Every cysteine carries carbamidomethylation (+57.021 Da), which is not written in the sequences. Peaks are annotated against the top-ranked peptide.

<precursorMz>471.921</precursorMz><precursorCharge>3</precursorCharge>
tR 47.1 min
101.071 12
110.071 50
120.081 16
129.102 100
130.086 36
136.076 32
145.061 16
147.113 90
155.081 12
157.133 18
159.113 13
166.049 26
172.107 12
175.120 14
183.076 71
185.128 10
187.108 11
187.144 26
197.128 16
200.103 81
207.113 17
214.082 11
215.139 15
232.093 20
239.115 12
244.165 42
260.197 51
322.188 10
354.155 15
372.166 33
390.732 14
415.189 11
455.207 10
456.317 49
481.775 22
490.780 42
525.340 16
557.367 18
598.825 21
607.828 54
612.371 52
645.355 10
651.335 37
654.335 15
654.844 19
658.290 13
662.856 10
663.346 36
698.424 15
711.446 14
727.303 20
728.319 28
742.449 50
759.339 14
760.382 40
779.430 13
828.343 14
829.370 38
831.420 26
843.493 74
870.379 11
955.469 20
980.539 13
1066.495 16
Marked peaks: 147.113 y1 +K; 260.197 y2 +I; 456.317 y4 +PV; 557.367 y5 +T; 742.449 y7 +GQ; 843.493 y8 +T; 490.780 y9 2+ +H; 607.828 y11 2+ +SF; 200.103 b2 +AQ; 129.102 y1-H2O; 130.086 y1-NH3; 481.775 y9-H2O 2+; 598.825 y11-H2O 2+; 662.856 y12-H2O 2+; 663.346 y12-NH3 2+; 183.076 b2-NH3; 172.107 a2; 197.128 internal PV; 239.115 internal HT; 354.155 internal SFH-H2O; 372.166 internal SFH; 101.071 Q immonium; 110.071 H immonium; 120.081 F immonium
Ranking:
* AQSFHTGQTPVIK 50%
* AQSFHTGQTPVLK 50%
The I/L forms fit the peaks equally well.

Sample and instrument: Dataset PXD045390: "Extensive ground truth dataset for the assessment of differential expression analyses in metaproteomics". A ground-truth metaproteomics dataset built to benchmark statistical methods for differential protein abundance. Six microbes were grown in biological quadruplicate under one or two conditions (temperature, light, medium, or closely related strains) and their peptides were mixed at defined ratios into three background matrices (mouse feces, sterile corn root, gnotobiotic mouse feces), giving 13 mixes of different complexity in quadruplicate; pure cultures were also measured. Peptides were produced with trypsin as the protease. Spectra were recorded on Orbitrap Exploris 480 using HCD fragmentation.